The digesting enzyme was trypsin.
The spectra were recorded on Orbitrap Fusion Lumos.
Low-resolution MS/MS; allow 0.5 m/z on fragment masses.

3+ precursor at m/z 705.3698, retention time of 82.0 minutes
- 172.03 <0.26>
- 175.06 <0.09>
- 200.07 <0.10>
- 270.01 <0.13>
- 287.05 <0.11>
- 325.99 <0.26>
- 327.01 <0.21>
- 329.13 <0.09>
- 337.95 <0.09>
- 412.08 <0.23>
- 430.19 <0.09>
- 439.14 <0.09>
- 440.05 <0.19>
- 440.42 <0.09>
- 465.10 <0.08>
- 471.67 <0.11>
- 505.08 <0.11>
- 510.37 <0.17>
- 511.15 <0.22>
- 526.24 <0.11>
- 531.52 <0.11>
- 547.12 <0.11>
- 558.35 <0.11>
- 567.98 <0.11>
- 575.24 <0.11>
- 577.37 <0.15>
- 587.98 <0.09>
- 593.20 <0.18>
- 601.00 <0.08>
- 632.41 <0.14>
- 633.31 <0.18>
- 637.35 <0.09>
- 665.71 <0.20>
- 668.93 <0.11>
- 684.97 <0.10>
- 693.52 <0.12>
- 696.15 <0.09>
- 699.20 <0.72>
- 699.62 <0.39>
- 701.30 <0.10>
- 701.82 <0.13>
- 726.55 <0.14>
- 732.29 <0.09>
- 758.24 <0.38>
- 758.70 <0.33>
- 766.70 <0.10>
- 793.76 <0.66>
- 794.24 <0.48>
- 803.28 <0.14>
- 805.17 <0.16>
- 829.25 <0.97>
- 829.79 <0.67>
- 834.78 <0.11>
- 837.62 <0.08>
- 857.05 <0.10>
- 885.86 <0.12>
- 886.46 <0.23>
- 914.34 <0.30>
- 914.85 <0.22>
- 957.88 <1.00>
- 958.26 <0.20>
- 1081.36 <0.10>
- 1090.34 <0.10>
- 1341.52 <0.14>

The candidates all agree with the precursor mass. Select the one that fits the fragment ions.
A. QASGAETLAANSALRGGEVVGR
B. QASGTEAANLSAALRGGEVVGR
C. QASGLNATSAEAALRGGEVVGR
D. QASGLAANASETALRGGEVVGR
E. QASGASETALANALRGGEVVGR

Selected: D, QASGLAANASETALRGGEVVGR.

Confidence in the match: confident
Annotated peaks:
a2 172.03
y1 175.06
b2 200.07
b3-NH3 270.01
b3 287.05
y4 430.19
b5-H2O 439.14
y13++ 665.71
precursor-H2O+++ 699.62
y14++ 701.82
y15++ 758.24
y16++ 793.76
y17++ 829.79
y18++ 886.46
y19++ 914.34
y20++ 957.88